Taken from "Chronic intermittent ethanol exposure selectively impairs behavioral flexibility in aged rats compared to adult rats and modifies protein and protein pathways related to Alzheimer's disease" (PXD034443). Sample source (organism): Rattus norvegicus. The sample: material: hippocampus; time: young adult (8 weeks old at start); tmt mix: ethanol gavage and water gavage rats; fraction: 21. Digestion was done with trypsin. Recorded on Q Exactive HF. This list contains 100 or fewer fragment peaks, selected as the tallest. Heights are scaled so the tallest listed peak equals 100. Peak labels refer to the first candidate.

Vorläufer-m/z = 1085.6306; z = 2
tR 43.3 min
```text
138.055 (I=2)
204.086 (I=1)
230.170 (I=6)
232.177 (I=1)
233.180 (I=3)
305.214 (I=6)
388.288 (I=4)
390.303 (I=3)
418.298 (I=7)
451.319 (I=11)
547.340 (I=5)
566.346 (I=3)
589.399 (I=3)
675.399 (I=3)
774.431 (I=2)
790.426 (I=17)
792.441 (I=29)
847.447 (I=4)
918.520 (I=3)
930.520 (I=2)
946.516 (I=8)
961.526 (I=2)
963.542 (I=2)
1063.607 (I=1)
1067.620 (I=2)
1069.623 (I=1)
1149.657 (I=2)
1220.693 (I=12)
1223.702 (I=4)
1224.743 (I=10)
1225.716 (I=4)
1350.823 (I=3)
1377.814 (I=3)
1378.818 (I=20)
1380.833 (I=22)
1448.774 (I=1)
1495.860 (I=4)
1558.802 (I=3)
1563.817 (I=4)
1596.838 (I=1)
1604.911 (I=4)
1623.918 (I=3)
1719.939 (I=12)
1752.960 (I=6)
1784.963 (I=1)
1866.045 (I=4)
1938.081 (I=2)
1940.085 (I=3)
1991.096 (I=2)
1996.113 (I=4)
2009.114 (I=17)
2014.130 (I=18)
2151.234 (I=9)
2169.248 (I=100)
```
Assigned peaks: intact tag (305.214); a1 (390.303); b1 (418.298); y1 (451.319); b2 (547.340); y2 (566.346); int. GVK(tmtpro) (589.399); b3 (675.399); y4-H2O (774.431); b4 (790.426); y4 (792.441); b5 (847.447); a6 (918.520); b6 (946.516); y5 (1224.743); a7 (1350.823); b7 (1378.818); y7 (1380.833); y8 (1495.860); b9 (1604.911); y9 (1623.918); b10 (1719.939); y10 (1752.960)
Peptide candidates:
  (tmtpro)-IEQDGVK(tmtpro)PEDK(tmtpro) (99%)
Mods: a TMTpro tag on the N-terminus, a TMTpro tag on K7 and a TMTpro tag on K11 | Molecular formula: C77[13C]21H163N17[15N]6O30 | Calculated monoisotopic mass: 2169.2463 Da | Mass error: +0.2 ppm | Bonds covered: 9 of 10 | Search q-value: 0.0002 | From protein: Neuromodulin (Gap43, P07936) | Residues: 20-30 | Organism: Rattus norvegicus | Order taken from the database: P8-E9